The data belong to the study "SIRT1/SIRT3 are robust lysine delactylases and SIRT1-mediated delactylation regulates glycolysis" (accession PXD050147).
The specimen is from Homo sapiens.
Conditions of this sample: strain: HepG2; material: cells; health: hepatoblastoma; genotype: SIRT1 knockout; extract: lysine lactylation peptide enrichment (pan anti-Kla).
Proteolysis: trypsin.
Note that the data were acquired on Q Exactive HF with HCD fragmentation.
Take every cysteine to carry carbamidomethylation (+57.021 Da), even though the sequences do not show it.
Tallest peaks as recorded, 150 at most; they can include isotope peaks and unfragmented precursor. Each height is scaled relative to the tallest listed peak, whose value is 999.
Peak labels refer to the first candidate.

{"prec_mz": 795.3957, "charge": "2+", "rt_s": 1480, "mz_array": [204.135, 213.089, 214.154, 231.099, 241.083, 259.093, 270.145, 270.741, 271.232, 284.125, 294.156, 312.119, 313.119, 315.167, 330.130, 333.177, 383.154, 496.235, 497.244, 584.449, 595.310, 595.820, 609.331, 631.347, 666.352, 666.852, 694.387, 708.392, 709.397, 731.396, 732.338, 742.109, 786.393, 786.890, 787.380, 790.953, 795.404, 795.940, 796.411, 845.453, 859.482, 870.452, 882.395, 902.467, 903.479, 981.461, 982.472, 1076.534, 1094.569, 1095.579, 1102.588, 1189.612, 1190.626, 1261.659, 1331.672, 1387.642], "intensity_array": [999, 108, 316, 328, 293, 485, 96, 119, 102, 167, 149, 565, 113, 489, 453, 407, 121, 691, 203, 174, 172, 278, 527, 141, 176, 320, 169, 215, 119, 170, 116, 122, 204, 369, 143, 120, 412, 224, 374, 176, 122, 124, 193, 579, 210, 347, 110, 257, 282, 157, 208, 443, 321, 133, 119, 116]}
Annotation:
204.135	y2
231.099	a2
241.083	b2-H2O
259.093	b2
294.156	int(GHV)
312.119	b3-H2O
315.167	y3-H2O
330.130	b3
333.177	y3
383.154	b4-H2O
496.235	y4
595.310	y10^2
609.331	y5
666.352	y12^2
708.392	y6
709.397	y6 isotope
786.393	p-H2O^2
786.890	p-NH3^2
845.453	y7
882.395	b8
902.467	y8
981.461	b9
982.472	b9 isotope
1076.534	b10-H2O
1102.588	y9
1189.612	y10
1190.626	y10 isotope
1331.672	y12
First choice: EEAASK[Lactyl]GHVIYEGK
Probability correct: 90%
Alternative assignments: none
Mods: lactylation on K6
Molecular formula: C69H108N18O25
Precursor mass error: +2.2 ppm
Matched intensity: 65%
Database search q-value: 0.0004
Organism: Homo sapiens
Observed mass: 1588.777 Da